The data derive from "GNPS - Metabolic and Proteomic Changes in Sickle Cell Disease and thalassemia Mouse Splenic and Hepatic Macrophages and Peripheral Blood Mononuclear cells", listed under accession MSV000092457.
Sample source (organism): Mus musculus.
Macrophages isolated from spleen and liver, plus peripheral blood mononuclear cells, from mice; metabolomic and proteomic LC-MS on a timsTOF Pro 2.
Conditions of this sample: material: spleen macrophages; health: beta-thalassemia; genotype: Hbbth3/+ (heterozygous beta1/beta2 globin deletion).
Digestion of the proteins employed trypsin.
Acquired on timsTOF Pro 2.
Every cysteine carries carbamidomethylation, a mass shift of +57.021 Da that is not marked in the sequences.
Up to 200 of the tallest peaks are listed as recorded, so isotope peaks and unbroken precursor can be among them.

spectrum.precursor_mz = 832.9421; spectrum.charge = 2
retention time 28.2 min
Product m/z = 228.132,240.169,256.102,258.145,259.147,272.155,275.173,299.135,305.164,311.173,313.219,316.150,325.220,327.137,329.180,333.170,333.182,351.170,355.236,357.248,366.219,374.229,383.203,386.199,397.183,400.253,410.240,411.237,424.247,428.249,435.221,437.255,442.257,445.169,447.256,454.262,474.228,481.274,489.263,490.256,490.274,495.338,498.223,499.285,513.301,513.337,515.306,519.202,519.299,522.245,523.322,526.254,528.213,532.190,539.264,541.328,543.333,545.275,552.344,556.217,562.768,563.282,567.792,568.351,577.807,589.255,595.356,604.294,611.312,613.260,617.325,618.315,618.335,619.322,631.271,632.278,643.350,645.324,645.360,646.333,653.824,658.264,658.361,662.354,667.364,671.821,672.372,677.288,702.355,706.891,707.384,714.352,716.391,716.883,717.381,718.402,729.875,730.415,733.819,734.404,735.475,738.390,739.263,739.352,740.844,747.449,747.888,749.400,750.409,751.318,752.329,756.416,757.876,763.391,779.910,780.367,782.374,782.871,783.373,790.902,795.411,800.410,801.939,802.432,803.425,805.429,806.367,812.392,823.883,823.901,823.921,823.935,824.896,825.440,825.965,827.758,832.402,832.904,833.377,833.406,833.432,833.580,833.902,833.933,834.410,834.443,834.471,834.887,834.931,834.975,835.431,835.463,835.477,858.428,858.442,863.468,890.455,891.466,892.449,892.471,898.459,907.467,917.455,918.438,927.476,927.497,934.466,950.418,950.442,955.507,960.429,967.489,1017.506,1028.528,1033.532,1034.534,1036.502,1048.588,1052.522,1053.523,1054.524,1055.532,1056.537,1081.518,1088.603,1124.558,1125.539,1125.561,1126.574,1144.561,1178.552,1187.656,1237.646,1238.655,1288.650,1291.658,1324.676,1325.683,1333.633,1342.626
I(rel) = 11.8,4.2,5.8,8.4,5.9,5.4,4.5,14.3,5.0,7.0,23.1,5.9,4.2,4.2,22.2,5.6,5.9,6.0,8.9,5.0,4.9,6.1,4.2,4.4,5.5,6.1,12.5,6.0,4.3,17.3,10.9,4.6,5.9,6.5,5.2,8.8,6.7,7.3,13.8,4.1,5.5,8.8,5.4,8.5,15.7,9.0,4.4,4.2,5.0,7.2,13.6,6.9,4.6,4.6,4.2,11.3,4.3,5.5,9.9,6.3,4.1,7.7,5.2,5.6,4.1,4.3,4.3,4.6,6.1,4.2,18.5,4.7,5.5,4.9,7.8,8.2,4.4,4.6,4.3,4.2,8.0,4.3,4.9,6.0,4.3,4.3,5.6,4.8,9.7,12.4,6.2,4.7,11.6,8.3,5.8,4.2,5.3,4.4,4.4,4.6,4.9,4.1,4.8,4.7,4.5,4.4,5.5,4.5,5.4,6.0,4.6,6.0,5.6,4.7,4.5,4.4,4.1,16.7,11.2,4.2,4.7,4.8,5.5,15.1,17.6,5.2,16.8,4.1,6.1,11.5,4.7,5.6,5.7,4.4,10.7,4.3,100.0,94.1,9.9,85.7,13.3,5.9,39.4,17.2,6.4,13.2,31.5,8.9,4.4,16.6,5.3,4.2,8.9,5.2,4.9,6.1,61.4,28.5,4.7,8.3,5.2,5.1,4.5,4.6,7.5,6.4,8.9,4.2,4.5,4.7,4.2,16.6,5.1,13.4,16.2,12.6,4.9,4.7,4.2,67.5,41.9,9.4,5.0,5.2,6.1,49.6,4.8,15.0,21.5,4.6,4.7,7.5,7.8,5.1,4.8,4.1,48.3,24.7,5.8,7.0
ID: VAGISLAYSSVQDVQK [99%]
Elemental formula: C73H121N19O25
Share of listed intensity explained: 30%
Protein: ADP-ribosylhydrolase ARH3 (Adprs, Q8CG72)
Measured neutral mass: 1663.870 Da
Residues the ladder does not order: V1-A2, Q15-K16
Matched peaks:
228.132  b3
258.145  y2-NH3
275.173  y2
329.180  internal AGIS
400.253  a5
410.240  b5-H2O
428.249  b5
435.221  internal SLAY
489.263  y4
513.337  a6
523.322  b6-H2O
541.328  b6
617.325  y5
619.322  y11++
653.824  y12-H2O++
716.391  y6
747.888  y14++
803.425  y7
823.935  precursor-H2O++
890.455  y8
891.466  y8 13C
892.471  y8 13C2
1036.502  y9-NH3
1053.523  y9
1054.524  y9 13C
1055.532  y9 13C2
1056.537  y9 13C3
1124.558  y10
1125.561  y10 13C
1237.646  y11
1238.655  y11 13C
1291.658  b13
1324.676  y12
1325.683  y12 13C
Probable second peptide in the scan: VSWEEVKNEMVGEK, 2+, precursor 832.40. Ions: y5 563.282, b5 631.271, y7 806.367, b7 858.428, y8 934.466, y9 1033.532